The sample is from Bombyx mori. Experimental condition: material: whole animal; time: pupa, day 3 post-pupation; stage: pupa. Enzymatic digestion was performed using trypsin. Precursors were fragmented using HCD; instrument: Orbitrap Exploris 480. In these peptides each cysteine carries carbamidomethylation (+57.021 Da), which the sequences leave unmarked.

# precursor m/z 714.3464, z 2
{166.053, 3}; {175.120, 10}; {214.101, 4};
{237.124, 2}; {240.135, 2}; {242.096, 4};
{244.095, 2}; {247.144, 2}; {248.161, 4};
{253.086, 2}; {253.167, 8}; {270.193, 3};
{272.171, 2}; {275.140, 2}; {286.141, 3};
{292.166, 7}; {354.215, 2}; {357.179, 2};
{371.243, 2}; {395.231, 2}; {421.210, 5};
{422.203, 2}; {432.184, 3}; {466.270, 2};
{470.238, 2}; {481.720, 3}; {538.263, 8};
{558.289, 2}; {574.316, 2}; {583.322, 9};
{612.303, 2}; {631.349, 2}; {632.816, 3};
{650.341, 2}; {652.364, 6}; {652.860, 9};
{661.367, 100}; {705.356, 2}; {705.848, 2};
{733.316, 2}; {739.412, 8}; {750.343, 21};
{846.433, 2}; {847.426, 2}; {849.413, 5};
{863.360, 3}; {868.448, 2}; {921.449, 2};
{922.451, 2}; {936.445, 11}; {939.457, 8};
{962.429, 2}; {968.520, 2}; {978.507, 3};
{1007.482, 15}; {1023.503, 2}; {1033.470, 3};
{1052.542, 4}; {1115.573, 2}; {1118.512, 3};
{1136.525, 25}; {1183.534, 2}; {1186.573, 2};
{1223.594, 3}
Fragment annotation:
y1	175.120
y4	538.263
y6	750.343
y7	849.413
y8	936.445
y9	1007.482
y10	1136.525
y11^2	632.816
b2	292.166
b3	421.210
y6-17	733.316
y10-18	1118.512
b2-17	275.140
Potential peptides:
* YKEASVPDAYER: 99%
Precursor error: +3.8 ppm
Intensity explained: 32%
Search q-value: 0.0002
Species: Bombyx mori
Precursor neutral mass: 1426.678 Da